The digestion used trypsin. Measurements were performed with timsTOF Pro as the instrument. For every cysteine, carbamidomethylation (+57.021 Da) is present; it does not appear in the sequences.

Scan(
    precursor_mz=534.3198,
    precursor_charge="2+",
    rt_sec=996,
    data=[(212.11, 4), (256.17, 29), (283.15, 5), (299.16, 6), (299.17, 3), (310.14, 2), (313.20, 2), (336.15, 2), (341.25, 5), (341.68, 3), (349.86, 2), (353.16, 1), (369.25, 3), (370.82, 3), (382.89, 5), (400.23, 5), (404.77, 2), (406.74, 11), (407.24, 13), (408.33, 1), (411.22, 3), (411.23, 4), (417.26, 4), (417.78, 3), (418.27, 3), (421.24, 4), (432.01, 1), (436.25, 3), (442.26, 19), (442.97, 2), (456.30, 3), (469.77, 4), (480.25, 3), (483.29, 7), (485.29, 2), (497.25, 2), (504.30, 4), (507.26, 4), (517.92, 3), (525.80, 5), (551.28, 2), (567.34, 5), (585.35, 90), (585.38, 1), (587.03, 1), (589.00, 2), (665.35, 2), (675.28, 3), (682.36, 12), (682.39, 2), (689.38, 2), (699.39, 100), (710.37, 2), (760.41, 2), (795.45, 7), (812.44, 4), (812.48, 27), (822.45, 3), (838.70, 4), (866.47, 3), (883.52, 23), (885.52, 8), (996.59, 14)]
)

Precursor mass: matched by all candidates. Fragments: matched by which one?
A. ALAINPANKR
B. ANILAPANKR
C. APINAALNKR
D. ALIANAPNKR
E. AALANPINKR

Chosen: A (ALAINPANKR).

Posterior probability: 0.99
Ions assigned: y6 (699.39), y5 (585.35), b3 (256.17), y7 (812.48), y8 (883.52), y8²⁺ (442.26), y9 (996.59), y6-NH3 (682.36), y7²⁺ (406.74), y7-NH3 (795.45), b5 (483.29), prec-NH3²⁺ (525.80), a4 (341.25), y3-NH3 (400.23), y3 (417.26), int. PANK (411.23), b4 (369.25), y6-NH3²⁺ (341.68), int. AIN (299.17), y8-NH3 (866.47)